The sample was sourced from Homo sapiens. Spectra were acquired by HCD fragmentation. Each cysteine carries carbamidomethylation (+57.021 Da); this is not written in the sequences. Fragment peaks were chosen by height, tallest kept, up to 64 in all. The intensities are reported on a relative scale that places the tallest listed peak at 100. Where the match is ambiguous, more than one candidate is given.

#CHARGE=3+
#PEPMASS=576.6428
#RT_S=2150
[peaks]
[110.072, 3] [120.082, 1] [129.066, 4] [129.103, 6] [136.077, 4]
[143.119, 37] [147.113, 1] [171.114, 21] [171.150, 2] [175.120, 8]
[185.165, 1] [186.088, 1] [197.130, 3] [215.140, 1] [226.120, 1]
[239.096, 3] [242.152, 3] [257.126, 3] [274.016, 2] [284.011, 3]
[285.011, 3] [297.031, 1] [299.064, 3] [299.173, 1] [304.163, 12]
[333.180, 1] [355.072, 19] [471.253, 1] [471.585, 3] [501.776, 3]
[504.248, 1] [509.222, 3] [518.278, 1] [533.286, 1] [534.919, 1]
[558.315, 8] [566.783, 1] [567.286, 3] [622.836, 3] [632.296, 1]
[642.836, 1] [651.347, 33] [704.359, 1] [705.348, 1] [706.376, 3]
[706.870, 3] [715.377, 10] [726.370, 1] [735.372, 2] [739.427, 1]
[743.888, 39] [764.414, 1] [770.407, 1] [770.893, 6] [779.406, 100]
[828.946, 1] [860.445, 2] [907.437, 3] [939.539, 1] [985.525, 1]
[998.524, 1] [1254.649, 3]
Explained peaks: a2 (143.119), b2 (171.114), b3 (242.152), b4 (299.173), y8++ (501.776), y9++ (558.315), y10++ (622.836), y11-NH3++ (642.836), y11++ (651.347), y12-H2O++ (706.376), y12-NH3++ (706.870), y12++ (715.377), b8 (726.370), y13-NH3++ (735.372), y13++ (743.888), y14-H2O++ (770.407), y14-NH3++ (770.893), y14++ (779.406), y15++ (828.946), y8-NH3 (985.525)
Potential peptides:
* AVAGQGELTRKVEELQ: very likely
Mods: none
Precursor mass error: -8.6 ppm
Neutral mass: 1726.907 Da